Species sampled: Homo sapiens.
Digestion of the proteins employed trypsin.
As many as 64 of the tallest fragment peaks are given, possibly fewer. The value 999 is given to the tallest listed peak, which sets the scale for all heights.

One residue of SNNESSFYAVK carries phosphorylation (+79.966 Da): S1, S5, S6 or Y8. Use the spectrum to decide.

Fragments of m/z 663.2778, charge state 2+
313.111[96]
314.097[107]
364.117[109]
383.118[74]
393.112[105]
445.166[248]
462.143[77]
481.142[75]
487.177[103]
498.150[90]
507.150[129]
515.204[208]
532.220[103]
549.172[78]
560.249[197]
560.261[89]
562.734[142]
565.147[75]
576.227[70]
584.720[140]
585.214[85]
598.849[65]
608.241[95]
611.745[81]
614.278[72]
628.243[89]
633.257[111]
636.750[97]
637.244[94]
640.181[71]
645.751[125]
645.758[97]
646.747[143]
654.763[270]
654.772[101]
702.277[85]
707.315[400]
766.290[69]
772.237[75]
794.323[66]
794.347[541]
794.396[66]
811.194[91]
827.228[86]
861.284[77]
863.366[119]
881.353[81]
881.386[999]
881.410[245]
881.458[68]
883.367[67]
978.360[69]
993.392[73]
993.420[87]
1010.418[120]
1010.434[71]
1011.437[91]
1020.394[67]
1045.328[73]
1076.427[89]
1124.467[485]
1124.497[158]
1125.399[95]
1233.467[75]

What is seen for y4 at 560.249, y5 at 707.315 and b7 at 766.290 fits Y8 and does not fit S6. Y8 fits y4 at 560.249, y5 at 707.315 and y6 at 794.347; the alternative, S5, fails to. Take y6 at 794.347, y7 at 881.386 and y9 at 1124.467: this evidence fits Y8 and not S1. Modified at Y8: SNNESSFY[+79.9663]AVK.

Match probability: 0.99
Labelled peaks: y4 (560.249), y5 (707.315), y6 (794.347), y7 (881.386), y8 (1010.418), y9 (1124.467), y9 2+ (562.734), b4 (445.166), b7 (766.290), y7-H2O (863.366), y8-NH3 (993.392), p-H3PO4 2+ (614.278), p-NH3 2+ (654.763), int FY[+79.9663]A (462.143), int SFY[+79.9663]A (549.172)